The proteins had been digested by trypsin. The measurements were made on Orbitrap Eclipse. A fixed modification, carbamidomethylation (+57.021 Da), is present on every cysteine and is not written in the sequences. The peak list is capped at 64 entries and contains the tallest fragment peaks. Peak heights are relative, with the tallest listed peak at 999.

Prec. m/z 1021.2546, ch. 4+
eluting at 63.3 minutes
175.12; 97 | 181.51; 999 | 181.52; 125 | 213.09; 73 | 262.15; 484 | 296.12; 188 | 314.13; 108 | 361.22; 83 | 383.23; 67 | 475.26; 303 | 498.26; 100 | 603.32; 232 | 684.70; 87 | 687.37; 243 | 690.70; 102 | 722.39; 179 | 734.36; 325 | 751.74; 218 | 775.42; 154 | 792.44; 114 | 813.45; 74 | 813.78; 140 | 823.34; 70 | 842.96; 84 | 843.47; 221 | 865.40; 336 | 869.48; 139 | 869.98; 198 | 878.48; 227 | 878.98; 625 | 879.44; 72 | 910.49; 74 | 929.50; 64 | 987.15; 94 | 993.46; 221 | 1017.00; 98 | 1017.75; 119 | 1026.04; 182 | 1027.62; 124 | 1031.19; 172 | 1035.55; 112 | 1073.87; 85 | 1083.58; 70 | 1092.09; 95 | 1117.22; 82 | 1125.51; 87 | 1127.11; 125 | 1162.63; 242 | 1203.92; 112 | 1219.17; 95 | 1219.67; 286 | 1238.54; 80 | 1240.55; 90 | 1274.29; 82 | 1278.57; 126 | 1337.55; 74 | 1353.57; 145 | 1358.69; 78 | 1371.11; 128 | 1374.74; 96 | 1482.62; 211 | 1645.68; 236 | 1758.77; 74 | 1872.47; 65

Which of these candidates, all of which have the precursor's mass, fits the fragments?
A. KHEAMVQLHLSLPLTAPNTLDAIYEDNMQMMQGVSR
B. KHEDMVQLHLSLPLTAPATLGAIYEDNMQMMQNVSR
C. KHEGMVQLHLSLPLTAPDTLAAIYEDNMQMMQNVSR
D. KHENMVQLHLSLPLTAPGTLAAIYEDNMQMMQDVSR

KHEGMVQLHLSLPLTAPDTLAAIYEDNMQMMQNVSR (C).

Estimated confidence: 0.99
Fragment ions: 175.12 y(1), 213.09 int. PD, 262.15 y(2), 296.12 int. PDT-18, 314.13 int. PDT, 361.22 y(3), 383.23 int. PLTA, 475.26 y(4), 498.26 int. PDTLA, 603.32 y(5), 687.37 b(12)^2, 734.36 y(6), 751.74 b(21)^3, 775.42 b(22)^3, 792.44 b(14)^2, 823.34 y(13)^2, 842.96 b(15)^2, 865.40 y(7), 869.48 b(16)-18^2, 869.98 b(16)-18^2 isotope, 878.48 b(16)^2, 910.49 b(25)^3, 993.46 y(8), 1017.00 precursor-17^4, 1026.04 b(19)-18^2, 1127.11 b(21)^2, 1162.63 b(22)^2, 1219.17 b(23)^2, 1238.54 y(10), 1274.29 b(34)^3, 1353.57 y(11), 1482.62 y(12), 1645.68 y(13), 1758.77 y(14)